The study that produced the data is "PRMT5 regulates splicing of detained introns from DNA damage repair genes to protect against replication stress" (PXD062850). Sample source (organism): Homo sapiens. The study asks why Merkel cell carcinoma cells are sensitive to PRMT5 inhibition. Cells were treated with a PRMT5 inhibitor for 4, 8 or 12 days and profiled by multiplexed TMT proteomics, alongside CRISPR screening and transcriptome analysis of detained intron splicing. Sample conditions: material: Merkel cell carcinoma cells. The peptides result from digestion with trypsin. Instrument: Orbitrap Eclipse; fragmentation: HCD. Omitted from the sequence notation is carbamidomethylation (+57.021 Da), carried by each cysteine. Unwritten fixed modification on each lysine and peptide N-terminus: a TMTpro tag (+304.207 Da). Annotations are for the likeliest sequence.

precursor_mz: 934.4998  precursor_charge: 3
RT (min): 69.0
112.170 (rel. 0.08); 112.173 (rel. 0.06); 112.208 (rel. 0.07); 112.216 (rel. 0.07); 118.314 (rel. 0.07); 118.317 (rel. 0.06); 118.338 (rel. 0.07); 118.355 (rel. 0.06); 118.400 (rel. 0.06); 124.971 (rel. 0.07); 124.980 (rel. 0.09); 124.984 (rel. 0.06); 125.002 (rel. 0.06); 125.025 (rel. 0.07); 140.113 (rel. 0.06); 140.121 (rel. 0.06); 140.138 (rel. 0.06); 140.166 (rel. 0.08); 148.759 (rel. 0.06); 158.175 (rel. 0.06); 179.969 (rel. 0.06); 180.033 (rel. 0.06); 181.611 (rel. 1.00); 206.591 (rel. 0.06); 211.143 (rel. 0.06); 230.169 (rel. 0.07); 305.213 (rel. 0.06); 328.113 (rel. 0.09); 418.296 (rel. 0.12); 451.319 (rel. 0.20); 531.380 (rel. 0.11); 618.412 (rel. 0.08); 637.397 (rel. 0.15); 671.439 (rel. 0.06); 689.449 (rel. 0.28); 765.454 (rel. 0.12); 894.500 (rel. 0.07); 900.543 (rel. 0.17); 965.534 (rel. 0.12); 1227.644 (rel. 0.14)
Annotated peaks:
y1+	451.319
y2+	637.397
y3+	765.454
y4+	894.500
y5+	965.534
b1+	418.296
b2+	531.380
b3+	618.412
b4+	689.449
b6+	900.543
b9+	1227.644
b4-H2O+	671.439
int. PDD	328.113
whole tag	305.213
Candidates:
- LLSAPNPDDPLANDVAEQWK 99%
Chemical formula: C113[13C]14H199N27[15N]4O39
Mass error: -4.2 ppm
Share of listed intensity explained: 40%
Cleavages seen: 11 of 19
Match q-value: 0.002
Taxon: Homo sapiens
Precursor neutral mass: 2800.478 Da